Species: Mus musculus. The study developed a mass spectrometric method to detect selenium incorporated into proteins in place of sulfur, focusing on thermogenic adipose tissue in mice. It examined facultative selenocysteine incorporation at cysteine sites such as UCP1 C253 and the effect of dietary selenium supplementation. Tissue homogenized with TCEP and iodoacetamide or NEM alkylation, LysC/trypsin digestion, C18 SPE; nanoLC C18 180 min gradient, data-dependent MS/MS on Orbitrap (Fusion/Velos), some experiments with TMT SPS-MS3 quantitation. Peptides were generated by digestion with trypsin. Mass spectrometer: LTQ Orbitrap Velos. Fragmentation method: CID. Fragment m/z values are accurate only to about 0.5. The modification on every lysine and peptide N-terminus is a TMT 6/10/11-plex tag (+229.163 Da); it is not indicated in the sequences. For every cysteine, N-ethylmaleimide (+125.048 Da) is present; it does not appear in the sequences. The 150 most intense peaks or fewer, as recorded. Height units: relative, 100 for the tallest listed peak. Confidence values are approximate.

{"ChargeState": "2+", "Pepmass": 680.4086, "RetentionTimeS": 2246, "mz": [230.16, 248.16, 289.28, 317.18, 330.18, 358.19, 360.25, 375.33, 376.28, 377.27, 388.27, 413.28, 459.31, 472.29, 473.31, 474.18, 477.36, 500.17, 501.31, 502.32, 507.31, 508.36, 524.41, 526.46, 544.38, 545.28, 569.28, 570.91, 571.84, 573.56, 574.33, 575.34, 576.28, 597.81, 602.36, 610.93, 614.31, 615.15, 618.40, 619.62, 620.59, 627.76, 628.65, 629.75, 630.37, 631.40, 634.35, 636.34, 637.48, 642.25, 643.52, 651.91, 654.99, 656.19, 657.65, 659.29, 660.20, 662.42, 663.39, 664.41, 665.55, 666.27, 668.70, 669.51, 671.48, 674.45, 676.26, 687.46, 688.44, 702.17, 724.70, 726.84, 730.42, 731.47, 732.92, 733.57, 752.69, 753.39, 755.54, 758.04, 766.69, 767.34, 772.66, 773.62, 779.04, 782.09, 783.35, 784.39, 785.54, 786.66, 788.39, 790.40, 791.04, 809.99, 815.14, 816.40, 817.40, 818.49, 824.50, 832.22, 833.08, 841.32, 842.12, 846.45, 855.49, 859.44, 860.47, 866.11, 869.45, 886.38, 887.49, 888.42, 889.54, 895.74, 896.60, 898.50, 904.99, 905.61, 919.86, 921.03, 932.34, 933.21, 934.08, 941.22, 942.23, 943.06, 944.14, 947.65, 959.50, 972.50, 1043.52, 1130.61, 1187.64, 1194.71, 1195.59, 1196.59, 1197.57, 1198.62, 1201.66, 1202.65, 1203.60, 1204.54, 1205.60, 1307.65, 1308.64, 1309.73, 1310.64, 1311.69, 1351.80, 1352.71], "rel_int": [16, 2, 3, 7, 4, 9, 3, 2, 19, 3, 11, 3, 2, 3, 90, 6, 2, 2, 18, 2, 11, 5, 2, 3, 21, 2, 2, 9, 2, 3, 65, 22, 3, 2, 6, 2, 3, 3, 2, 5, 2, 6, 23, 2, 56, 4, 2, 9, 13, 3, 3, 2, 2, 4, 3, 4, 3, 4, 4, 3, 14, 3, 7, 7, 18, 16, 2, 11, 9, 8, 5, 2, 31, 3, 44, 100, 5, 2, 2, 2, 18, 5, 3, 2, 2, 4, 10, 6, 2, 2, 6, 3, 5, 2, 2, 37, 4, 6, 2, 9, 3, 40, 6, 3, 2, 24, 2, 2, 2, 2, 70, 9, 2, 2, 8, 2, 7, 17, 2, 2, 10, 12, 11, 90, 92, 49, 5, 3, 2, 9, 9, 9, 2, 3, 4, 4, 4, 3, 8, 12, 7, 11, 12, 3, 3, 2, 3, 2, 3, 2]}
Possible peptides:
- SALEWAPK | 99%
PTMs: only the fixed ones
Bonds covered: 7 of 7
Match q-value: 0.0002
Protein: TBC1 domain family member 20 (Tbc1d20, Q9D9I4)
Fragment matches:
289.28	a1
317.18	b1
358.19	y1-H2O
360.25	a2
376.28	y1
377.27	y1 iso1
388.27	b2
473.31	y2 or a3
501.31	b3
502.32	b3 iso1
544.38	y3
545.28	y3 iso1
602.36	a4
630.37	b4
631.40	b4 iso1
671.48	parent-H2O 2+
730.42	y4
731.47	y4 iso1
816.40	b5
817.40	b5 iso1
859.44	y5
860.47	y5 iso1
869.45	b6-H2O
887.49	b6
888.42	b6 iso1
972.50	y6
1043.52	y7